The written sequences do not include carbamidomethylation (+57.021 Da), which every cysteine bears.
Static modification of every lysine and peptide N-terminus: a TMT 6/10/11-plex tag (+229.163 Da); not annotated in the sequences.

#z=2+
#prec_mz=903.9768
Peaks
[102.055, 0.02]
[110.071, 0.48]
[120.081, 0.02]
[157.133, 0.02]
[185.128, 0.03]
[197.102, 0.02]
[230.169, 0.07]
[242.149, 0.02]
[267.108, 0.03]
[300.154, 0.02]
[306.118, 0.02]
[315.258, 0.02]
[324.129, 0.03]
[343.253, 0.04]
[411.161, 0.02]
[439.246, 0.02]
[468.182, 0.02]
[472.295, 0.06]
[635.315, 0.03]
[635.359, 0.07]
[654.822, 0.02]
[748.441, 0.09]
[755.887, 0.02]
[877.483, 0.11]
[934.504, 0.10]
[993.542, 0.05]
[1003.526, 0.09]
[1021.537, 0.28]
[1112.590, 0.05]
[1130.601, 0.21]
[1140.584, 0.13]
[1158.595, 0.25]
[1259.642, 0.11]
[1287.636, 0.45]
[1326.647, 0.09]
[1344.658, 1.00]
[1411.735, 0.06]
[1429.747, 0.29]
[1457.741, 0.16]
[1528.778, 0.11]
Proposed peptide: LEYLEGSHEGIALF
How sure: confident
Molecular formula: C81[13C]4H128N17[15N]O25; Precursor mass error: -0.7 ppm; Source protein: Uncharacterized protein (NEMVEDRAFT_v1g230812, A7SS28); Protein's organism: Nematostella vectensis; Neutral mass: 1805.939 Da; Termini: one end was not made by the enzyme; Order not fixed by the main ion series: L13-F14
Peak labels:
imm E	102.06
imm H	110.07
imm F	120.08
int IA-CO	157.13
int IA	185.13
cleaved tag	230.17
int GIA	242.15
int HE	267.11
int LEG	300.15
int HEG-H2O	306.12
a1	315.26
int HEG	324.13
b1	343.25
int EGSH	411.16
b2	472.30
b9-H2O 2+	635.32
b3	635.36
b4	748.44
b12-H2O 2+	755.89
b5	877.48
b6	934.50
a7	993.54
b7-H2O	1003.53
b7	1021.54
a8	1130.60
b8-H2O	1140.58
b8	1158.60
a9	1259.64
b9	1287.64
b10-H2O	1326.65
b10	1344.66
a11	1429.75
b11	1457.74
b12	1528.78

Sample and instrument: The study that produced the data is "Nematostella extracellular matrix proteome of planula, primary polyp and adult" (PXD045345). Sample source (organism): Nematostella vectensis. Recorded for this sample: material: decellularized mesoglea (extracellular matrix). enzyme=trypsin. Spectra were acquired on Q Exactive.